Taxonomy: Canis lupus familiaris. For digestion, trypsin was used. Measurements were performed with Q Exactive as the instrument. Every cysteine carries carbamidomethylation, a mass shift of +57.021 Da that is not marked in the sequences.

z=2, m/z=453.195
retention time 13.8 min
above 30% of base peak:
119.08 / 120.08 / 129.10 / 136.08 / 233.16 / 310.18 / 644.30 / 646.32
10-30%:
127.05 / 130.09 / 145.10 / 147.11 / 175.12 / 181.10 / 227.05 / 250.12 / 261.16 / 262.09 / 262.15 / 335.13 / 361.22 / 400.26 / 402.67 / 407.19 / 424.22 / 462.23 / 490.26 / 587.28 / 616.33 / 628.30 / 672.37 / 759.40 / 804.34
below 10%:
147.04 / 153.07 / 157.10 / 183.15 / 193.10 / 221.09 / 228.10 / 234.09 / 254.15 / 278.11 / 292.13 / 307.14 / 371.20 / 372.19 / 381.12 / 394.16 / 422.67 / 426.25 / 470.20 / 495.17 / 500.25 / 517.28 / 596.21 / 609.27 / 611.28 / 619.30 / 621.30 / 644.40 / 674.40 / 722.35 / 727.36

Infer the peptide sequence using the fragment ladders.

Precursor m/z 453.195 at 2+ works out to 904.375 Da neutral mass.

The y-ion series, read from the C-terminus, with a start of 19.018 (water plus a proton):
y1 147.11: +128.09 = K
y2 310.18: +163.07 = Y
y3 424.22: +114.04 = N
y4 587.28: +163.06 = Y
y5 644.30: +57.02 = G
y6 804.34: +160.04 = C(+57.02)
Mass difference, last y ion to MH+: 101.04 = T

For the b series, read from the N-terminus and start from a proton (1.007):
b2 262.09: +261.08 = a gap that fits C(+57.02) + T, or M(+15.99) + N (order open)
b 596.21: +334.12 = an open gap
The gap from the last b ion to the whole peptide (MH+, less water) is 291.16, which corresponds to a gap that fits K + Y (order open)

With a calculated mass of 904.375 Da, TCGYNYK is the matched peptide.

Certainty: firm, 99%
Peaks accounted for: 129.10 y1-H2O, 130.09 y1-NH3, 136.08 imm(Y), 147.11 y1, 234.09 a2, 262.09 b2, 310.18 y2, 335.13 internal GYN, 381.12 internal CGY, 394.16 y6-NH3++, 402.67 y6++, 407.19 y3-NH3, 424.22 y3, 495.17 internal CGYN, 587.28 y4, 596.21 b5, 644.30 y5, 804.34 y6